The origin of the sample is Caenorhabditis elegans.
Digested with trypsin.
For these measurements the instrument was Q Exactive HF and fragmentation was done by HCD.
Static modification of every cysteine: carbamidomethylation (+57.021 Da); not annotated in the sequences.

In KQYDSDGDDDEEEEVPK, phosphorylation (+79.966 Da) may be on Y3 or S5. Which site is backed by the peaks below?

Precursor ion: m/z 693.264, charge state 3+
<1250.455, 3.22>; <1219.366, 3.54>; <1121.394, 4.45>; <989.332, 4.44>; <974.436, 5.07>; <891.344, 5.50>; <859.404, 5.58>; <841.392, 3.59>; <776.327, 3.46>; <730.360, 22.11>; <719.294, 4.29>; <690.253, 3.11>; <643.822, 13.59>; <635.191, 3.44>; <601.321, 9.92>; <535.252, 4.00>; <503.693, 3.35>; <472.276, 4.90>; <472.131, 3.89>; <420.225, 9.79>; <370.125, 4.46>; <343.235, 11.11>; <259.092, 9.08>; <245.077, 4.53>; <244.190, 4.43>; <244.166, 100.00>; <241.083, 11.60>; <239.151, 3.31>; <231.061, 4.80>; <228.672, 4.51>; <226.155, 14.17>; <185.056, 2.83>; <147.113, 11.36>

The observation of b3 at 420.225 and b4 at 535.252 is consistent with S5 and inconsistent with Y3. Modified at S5: KQYDS[Phospho]DGDDDEEEEVPK.

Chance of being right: 99%
Labelled peaks: 147.113 (y1) | 244.166 (y2) | 343.235 (y3) | 472.276 (y4) | 601.321 (y5) | 730.360 (y6) | 859.404 (y7) | 974.436 (y8) | 420.225 (b3) | 535.252 (b4) | 989.332 (b8) | 226.155 (y2-H2O) | 841.392 (y7-H2O) | 239.151 (b2-H2O) | 719.294 (b6-H3PO4) | 776.327 (b7-H3PO4) | 891.344 (b8-H3PO4) | 503.693 (b9-H3PO4^2) | 1121.394 (b10-H3PO4) | 1250.455 (b11-H3PO4) | 690.253 (b12-H3PO4^2) | 231.061 (int. DD) | 241.083 (int. EE-H2O) | 245.077 (int. DE) | 259.092 (int. EE)